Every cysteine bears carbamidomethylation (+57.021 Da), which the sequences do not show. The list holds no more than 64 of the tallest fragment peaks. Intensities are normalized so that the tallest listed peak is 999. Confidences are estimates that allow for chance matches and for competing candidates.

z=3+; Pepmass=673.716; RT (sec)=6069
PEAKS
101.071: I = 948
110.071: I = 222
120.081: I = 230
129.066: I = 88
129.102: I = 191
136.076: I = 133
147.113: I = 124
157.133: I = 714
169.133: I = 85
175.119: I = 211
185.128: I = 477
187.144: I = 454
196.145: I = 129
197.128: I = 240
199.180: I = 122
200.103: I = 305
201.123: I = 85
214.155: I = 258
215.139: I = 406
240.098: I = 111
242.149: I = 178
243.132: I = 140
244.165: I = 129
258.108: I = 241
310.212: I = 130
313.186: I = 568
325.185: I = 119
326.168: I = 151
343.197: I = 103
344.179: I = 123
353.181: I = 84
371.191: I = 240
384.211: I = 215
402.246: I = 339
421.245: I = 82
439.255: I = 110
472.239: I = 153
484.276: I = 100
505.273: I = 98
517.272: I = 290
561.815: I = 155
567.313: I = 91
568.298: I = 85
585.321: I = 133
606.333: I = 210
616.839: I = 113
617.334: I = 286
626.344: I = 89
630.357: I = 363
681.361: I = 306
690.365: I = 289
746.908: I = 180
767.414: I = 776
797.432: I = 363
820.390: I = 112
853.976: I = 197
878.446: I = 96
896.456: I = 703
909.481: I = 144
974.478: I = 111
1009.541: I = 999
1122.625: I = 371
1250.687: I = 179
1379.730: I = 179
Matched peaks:
mz,ion
175.119,y1 +R
402.246,y3 +NL
517.272,y4 +D
630.357,y5 +L
767.414,y6 +H
384.211,y6²⁺
896.456,y7 +E
1009.541,y8 +L
505.273,y8²⁺
1122.625,y9 +I
561.815,y9²⁺
1250.687,y10 +Q
1379.730,y11 +E
690.365,y11²⁺
746.908,y12²⁺ +L
797.432,y13²⁺ +T
853.976,y14²⁺ +L
185.128,b2 +LA
313.186,b3 +Q
878.446,y7-H2O
616.839,y10-H2O²⁺
617.334,y10-NH3²⁺
681.361,y11-H2O²⁺
157.133,a2
187.144,LT-CO internal
197.128,LT-H2O internal
200.103,AQ internal
214.155,QL-CO internal
215.139,LT internal
240.098,EQ-H2O internal
242.149,QL internal
243.132,LE internal
258.108,EQ internal
325.185,QLT-H2O internal
326.168,TLE-H2O internal
343.197,QLT internal
344.179,TLE internal
353.181,LEQ-H2O internal
371.191,LEQ internal
472.239,TLEQ internal
484.276,LEQI internal
101.071,imm Q
110.071,imm H
First choice: LAQLTLEQILEHLDNLR (99%)
Mods: none; Calculated mass: 2018.1160 Da; Share of listed intensity explained: 83%; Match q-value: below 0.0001; Taxon: Homo sapiens; Order not fixed by the main ion series: L1-A2, N15-L16

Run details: Sample organism: Homo sapiens. Sample conditions: strain: VCaP; material: prostate cancer cell line. The proteins had been digested by trypsin. MS/MS on Q Exactive Plus, fragmentation by HCD.